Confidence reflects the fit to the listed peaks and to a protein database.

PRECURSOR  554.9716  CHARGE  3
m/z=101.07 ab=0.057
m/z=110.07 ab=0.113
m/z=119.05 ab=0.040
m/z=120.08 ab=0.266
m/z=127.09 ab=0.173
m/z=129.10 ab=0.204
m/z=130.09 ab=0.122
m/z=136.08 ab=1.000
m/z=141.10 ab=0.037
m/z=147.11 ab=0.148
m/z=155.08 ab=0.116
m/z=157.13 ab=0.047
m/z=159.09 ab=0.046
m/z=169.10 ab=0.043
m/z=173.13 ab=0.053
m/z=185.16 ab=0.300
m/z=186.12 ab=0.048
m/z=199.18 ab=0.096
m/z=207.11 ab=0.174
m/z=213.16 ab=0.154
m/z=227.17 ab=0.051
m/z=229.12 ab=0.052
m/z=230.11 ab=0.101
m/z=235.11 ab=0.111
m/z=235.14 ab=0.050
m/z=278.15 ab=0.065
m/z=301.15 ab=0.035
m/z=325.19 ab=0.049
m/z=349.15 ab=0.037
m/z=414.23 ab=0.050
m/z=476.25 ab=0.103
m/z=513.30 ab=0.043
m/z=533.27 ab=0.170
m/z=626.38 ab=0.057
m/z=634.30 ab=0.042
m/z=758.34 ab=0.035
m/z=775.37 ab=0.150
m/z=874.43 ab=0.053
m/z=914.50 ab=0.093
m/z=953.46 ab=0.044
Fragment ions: {"101.07": "immonium Q", "127.09": "int GP-CO", "129.10": "y1-H2O", "130.09": "y1-NH3", "136.08": "immonium Y", "147.11": "y1", "155.08": "int GP", "185.16": "a2", "207.11": "int AY-CO", "213.16": "b2", "230.11": "y4-NH3++", "235.11": "int AY", "278.15": "y2", "301.15": "int TQA", "414.23": "int ITQA", "476.25": "y4", "533.27": "y5", "626.38": "b6", "758.34": "y7-NH3", "775.37": "y7", "874.43": "y8"}
Ranked matches:
1. LVITQAYVNQGPTMK - 90%
Monoisotopic mass: 1661.8811 Da; Precursor mass error: +7.1 ppm; Matched intensity: 73%; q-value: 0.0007

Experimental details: For digestion, trypsin was used. The experiment used Q Exactive as its mass spectrometer. Peaks come from MaxQuant's processed lists, in which most multiply charged fragments are given as 1+.